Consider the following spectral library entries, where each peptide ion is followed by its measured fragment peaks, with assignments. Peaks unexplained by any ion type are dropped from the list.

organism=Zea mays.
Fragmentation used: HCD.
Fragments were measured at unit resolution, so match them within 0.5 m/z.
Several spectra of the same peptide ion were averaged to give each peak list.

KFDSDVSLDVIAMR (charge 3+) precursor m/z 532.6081
306.22: 16 "y2", 460.30: 5 "b4-18", 473.32: 5 "y4-17", 575.35: 9 "b5-18", 589.45: 57 "y5"
593.35: 35 "b5", 664.44: 8 "a6", 686.47: 3 "y6-18", 692.43: 32 "b6", 704.50: 100 "y6"
705.48: 25 "y6+i", 761.45: 33 "b7-18", 779.45: 37 "b7", 780.42: 12 "b7+i", 817.54: 15 "y7"
818.55: 4 "y7+i", 892.54: 8 "b8", 893.54: 3 "b8+i", 904.62: 12 "y8", 989.52: 5 "b9-18"
1007.56: 54 "b9", 1008.55: 18 "b9+i", 1106.61: 12 "b10"
Conf.: near certain

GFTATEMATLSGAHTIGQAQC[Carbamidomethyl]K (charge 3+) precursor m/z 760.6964
187.17: 19 "b2-18", 205.16: 61 "b2", 288.22: 97 "b3-18", 306.23: 57 "b3", 307.23: 77 "y2"
359.24: 43 "b4-18", 418.25: 24 "y3-17", 460.35: 35 "b5-18", 506.35: 43 "y4", 585.95: 21 "y11(2+)"
589.40: 21 "b6-18", 691.45: 99 "y6", 692.45: 32 "y6+i", 736.63: 79 "y14(2+)", 754.72: 20 "precursor-18(3+)"
772.14: 95 "y15(2+)", 791.44: 59 "b8-18", 804.49: 52 "y7", 828.69: 29 "y16-18(2+)", 837.74: 94 "y16(2+)"
902.22: 54 "y17(2+)", 905.54: 77 "y8", 952.75: 100 "y18(2+)", 988.22: 48 "y19(2+)", 1038.81: 34 "y20(2+)"
1042.60: 61 "y9", 1043.60: 29 "y9+i", 1170.62: 53 "y11", 1171.63: 29 "y11+i", 1257.69: 79 "y12"
1258.69: 42 "y12+i", 1370.78: 25 "y13", 1471.84: 23 "y14"
Conf.: near certain